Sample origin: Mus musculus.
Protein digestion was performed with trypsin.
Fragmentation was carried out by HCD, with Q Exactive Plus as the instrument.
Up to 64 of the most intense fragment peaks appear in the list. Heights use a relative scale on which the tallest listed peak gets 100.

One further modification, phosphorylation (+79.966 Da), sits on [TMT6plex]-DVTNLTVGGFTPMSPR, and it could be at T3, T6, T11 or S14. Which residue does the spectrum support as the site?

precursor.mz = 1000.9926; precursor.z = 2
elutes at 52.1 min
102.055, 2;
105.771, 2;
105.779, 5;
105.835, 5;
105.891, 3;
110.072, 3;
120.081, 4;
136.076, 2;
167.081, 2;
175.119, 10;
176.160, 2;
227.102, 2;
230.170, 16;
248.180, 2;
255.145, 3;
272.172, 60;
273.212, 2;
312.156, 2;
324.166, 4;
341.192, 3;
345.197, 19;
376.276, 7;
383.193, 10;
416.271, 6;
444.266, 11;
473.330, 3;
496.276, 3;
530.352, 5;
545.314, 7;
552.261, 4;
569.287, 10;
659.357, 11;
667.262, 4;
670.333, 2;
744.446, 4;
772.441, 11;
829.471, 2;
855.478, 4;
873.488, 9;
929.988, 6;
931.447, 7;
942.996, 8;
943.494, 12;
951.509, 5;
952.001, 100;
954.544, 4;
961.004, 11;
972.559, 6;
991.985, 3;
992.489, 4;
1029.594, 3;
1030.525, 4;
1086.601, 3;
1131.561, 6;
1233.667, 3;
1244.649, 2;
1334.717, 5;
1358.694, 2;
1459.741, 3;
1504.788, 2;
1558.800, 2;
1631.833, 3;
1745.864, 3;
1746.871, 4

So it is S14: [TMT6plex]-DVTNLTVGGFTPMS[Phospho]PR. Take y5 at 667.262 and b11 at 1334.717: this evidence fits S14 and not T11. b6 at 873.488, b7 at 972.559 and b11 at 1334.717 can be explained by S14 but not by T6. ion(s): b4 at 659.357, b5 at 772.441 and b6 at 873.488 | fits: S14 | does not fit: T3.

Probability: 99%
Fragment ions: 175.119: y1; 272.172: y2; 667.262: y5; 345.197: b1; 444.266: b2; 545.314: b3; 659.357: b4; 772.441: b5; 873.488: b6; 972.559: b7; 1086.601: b9; 1233.667: b10; 1334.717: b11; 255.145: y2-NH3; 341.192: y3-H3PO4; 569.287: y5-H3PO4; 670.333: y6-H3PO4; 931.447: y9-H3PO4; 1131.561: y11-H3PO4; 1244.649: y12-H3PO4; 1358.694: y13-H3PO4; 1459.741: y14-H3PO4; 1558.800: y15-H3PO4; 855.478: b6-H2O; 954.544: b7-H2O; 1631.833: b14-H3PO4; 416.271: a2; 744.446: a5; 952.001: prec-H3PO4²⁺; 991.985: prec-H2O²⁺; 120.081: F immonium; 230.170: tag ion; 992.489: prec-H2O²⁺ iso1